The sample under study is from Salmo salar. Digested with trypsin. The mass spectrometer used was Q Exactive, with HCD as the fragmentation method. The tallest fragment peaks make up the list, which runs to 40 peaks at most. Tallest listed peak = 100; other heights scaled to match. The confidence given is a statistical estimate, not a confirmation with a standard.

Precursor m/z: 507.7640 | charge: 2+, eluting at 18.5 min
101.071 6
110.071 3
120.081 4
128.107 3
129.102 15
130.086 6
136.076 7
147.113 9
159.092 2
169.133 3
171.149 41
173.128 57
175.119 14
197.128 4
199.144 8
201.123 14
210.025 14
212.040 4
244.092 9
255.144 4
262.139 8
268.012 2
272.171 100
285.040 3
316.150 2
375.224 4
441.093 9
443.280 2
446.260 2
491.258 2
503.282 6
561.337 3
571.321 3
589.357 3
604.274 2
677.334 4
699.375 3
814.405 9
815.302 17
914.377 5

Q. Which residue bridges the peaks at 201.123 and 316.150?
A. With a residue mass of 115.027, aspartate (D) matches the gap of 115.027.

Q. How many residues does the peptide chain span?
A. Residues: 9.

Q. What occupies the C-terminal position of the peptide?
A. Arginine (R).

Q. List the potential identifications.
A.
#1 TVDQLADPR	0.99

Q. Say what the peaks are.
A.
175.119,y1
272.171,y2
571.321,y5
699.375,y6
814.405,y7
201.123,b2
316.150,b3
255.144,y2-NH3
173.128,a2
244.092,internal-DQ
101.071,imm(Q)

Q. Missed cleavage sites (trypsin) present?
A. None present.

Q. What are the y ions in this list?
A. y1, y2, y5, y6 and y7.

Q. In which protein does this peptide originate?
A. Interleukin 1 receptor accessory protein (il-1racp, Q70YG5), residues 303 to 311.